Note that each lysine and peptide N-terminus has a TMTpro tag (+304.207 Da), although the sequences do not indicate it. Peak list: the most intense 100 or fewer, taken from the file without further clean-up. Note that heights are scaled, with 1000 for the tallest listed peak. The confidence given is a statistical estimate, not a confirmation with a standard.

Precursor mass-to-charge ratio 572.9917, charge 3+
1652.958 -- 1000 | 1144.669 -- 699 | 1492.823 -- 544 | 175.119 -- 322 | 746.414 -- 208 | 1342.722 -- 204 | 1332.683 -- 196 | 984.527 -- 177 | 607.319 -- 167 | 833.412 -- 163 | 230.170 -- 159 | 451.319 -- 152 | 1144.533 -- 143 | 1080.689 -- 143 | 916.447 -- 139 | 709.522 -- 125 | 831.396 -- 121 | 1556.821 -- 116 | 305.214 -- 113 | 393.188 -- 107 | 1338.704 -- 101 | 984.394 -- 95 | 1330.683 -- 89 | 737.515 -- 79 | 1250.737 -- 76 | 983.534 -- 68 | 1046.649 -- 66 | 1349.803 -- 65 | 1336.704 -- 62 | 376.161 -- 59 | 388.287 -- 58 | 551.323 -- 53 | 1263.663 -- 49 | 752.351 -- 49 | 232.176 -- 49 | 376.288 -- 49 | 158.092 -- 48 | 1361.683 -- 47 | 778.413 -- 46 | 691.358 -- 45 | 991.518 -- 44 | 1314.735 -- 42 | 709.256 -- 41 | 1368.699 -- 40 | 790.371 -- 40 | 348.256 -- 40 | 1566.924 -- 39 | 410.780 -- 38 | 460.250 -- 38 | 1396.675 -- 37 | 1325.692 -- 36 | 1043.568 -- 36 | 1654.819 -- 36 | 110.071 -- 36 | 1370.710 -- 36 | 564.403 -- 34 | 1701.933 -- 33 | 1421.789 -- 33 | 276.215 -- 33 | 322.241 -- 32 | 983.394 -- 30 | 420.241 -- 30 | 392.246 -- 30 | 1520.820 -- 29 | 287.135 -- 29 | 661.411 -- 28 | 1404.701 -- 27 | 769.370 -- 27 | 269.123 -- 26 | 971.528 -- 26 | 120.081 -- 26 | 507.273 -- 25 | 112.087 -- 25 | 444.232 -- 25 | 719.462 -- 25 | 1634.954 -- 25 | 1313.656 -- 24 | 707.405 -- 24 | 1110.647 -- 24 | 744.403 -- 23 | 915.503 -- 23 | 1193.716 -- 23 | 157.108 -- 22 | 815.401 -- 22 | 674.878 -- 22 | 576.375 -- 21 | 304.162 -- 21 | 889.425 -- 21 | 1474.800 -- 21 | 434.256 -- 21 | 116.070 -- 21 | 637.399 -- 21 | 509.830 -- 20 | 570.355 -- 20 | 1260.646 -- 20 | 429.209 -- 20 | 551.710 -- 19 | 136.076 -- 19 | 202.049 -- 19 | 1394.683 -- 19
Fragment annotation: y1 175.119; y5 607.319; y7 833.412; y8-CH4SO 916.447; a1 709.522; cleaved tag 305.214; b1 737.515; b6-CH4SO 1250.737; b4-CH4SO 1046.649; b7-CH4SO 1349.803; y1-NH3 158.092; b6 1314.735; y4 460.250; y2-NH3 287.135; Imm-F 120.081; Imm-R-NH3 112.087; b7²⁺ 707.405; b4 1110.647; b5-CH4SO 1193.716; y1-H2O 157.108; y7-H2O 815.401; y2 304.162
Suggested sequence: KM[+15.9949]PEFGVER (prob. 90%)
Modifications: oxidation on M2; Calculated monoisotopic mass: 1715.9526 Da; Share of listed intensity explained: 21%; Bond coverage: 7 of 8; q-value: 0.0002; Residues whose order the peaks leave open: P3-E4

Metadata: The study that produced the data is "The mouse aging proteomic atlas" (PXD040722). The material is from Mus musculus. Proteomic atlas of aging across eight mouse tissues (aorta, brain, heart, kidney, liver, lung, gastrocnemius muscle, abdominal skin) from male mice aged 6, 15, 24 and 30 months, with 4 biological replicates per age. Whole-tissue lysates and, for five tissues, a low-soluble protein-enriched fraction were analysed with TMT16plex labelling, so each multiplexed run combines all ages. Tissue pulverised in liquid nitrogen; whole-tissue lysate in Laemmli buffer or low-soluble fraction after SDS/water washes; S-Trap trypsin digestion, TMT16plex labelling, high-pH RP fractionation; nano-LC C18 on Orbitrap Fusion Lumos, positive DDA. Sample details: strain: C57BL/6J; genotype: wild type; mixed in run: ages 6, 15, 24 and 30 months. Digestion of the proteins employed trypsin. MS/MS acquired on Orbitrap Fusion Lumos.